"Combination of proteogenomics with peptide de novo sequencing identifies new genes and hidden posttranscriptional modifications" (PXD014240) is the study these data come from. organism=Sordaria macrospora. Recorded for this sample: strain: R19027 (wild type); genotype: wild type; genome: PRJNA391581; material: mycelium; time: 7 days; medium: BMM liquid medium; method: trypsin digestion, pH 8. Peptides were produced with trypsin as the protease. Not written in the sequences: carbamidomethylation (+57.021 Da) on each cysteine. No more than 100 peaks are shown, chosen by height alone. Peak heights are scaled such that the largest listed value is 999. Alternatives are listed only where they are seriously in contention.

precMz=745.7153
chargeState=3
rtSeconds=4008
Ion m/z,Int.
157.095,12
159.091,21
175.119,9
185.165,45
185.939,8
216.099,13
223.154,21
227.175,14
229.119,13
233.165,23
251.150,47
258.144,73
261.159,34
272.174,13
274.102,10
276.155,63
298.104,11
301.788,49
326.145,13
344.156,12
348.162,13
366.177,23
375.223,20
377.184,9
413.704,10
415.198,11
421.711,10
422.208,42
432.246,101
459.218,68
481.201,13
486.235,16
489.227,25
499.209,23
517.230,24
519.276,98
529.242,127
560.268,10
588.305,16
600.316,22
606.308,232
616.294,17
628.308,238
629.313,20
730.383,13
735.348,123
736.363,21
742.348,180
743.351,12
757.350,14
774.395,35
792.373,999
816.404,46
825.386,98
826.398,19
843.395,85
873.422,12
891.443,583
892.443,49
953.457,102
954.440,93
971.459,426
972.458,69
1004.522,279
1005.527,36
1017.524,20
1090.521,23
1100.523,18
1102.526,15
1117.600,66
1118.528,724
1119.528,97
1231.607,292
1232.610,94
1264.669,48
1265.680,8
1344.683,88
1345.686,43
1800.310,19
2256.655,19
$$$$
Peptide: HLDYVNTQFLLVGESSGVEK (firm, 99%)
Mods: none
Chemical formula: C100H155N25O33
Error: +1.0 ppm
Matched intensity: 90%
Cleavages seen: 17 of 19
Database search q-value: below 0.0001
Protein's organism: Sordaria macrospora
Neutral mass: 2234.124 Da
Explained peaks:
* 276.155 = y2
* 375.223 = y3
* 432.246 = y4
* 519.276 = y5
* 606.308 = y6
* 735.348 = y7
* 792.373 = y8
* 891.443 = y9
* 1004.522 = y10
* 1117.600 = y11
* 1264.669 = y12
* 251.150 = b2
* 366.177 = b3
* 529.242 = b4
* 628.308 = b5
* 742.348 = b6
* 843.395 = b7
* 422.208 = b7++
* 971.459 = b8
* 486.235 = b8++
* 1118.528 = b9
* 1231.607 = b10
* 1344.683 = b11
* 258.144 = y2-H2O
* 588.305 = y6-H2O
* 873.422 = y9-H2O
* 348.162 = b3-H2O
* 825.386 = b7-H2O
* 953.457 = b8-H2O
* 954.440 = b8-NH3
* 1100.523 = b9-H2O
* 223.154 = a2
* 600.316 = a5
* 216.099 = int. NT
* 227.175 = int. LL
* 229.119 = int. LD
* 233.165 = int. FL-CO
* 261.159 = int. FL
* 274.102 = int. GES
* 326.145 = int. NTQ-H2O
* 344.156 = int. NTQ
* 377.184 = int. YVN
* 629.313 = b5 iso1
* 743.351 = b6 iso1
* 892.443 = y9 iso1
* 972.458 = b8 iso1
* 1005.527 = y10 iso1
* 1119.528 = b9 iso1
* 1232.610 = b10 iso1
* 1265.680 = y12 iso1
* 1345.686 = b11 iso1